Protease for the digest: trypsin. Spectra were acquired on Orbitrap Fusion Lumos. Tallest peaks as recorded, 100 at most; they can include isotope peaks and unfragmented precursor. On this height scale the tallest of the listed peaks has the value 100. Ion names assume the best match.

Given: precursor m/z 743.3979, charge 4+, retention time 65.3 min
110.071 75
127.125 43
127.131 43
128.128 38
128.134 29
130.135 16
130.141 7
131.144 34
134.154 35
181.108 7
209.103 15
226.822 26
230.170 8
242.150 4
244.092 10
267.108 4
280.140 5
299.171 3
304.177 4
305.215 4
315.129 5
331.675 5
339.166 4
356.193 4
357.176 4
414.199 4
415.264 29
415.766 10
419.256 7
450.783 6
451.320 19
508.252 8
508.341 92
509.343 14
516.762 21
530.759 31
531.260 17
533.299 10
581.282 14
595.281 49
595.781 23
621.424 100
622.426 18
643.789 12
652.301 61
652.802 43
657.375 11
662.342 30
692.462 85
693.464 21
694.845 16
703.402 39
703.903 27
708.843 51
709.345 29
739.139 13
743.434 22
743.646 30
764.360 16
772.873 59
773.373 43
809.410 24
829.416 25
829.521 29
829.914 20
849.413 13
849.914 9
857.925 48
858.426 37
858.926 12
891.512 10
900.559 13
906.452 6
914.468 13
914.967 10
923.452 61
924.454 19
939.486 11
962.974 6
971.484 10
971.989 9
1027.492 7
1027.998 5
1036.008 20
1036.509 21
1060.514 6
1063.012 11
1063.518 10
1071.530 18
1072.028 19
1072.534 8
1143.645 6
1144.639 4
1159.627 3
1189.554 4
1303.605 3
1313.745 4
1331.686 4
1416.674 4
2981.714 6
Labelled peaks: y3 621.42, y2 508.34, y4 692.46, Imm-H 110.07, b5 923.45, b8++ 652.30, b10++ 772.87, b9++ 708.84, b7++ 595.28, b12++ 857.93, reporter 127.13, b10++ iso1 773.37, reporter 127.13, b8++ iso1 652.80, reporter 128.13, b12++ iso1 858.43, reporter 134.15, reporter 131.14, b6++ 530.76, b3 662.34, y5++ 415.26, reporter 128.13, b9++ iso1 709.35, y5 829.52, b11++ 829.42, b4 809.41, b7++ iso1 595.78, b15++ iso1 1036.51, y4 iso1 693.46, b11++ iso1 829.91, b15++ 1036.01, b5 iso1 924.45, b16++ iso1 1072.03, y1 451.32, b16++ 1071.53, y3 iso1 622.43, b6++ iso1 531.26, b10-NH3++ 764.36, reporter 130.14, AH internal 209.10, y2 iso1 509.34, b12-NH3++ 849.41, b13++ 914.47, prec-NH3++++ 739.14, y6 900.56, b12++ iso2 858.93, b8-NH3++ 643.79, y10++ 657.38, b16-NH3++ 1063.01, b2 533.30, b13++ iso1 914.97, b16-NH3++ iso1 1063.52, y5++ iso1 415.77, y14++ 891.51, NE internal 244.09, b14++ 971.48, b14++ iso1 971.99, b12-NH3++ iso1 849.91, b16++ iso2 1072.53, reporter 130.14, b15-NH3++ 1027.49, AH-CO internal 181.11, b1 419.26, y6++ 450.78, y8 1143.65, b14-NH3++ 962.97, b6 1060.51, b15-NH3++ iso1 1028.00, AHA internal 280.14, NEA internal 315.13, y10 1313.75, b7 1189.55, ENL internal 357.18, HE internal 267.11, GINE internal 414.20, NLQ internal 356.19, LQ internal 242.15, tag ion 305.22, b9 1416.67, y8 iso1 1144.64, ENL-H2O internal 339.17, b8 1303.61, QLG internal 299.17
Proposed peptide: [TMTpro]-NNEFNHENLQLGINEAHALGK[TMTpro] - firm, 99%
Chemical formula: C117[13C]14H206N34[15N]4O40
Calculated mass: 2969.5605 Da
Error: +0.7 ppm
Intensity explained: 88%
Bond coverage: 20 of 20
Measured neutral mass: 2969.562 Da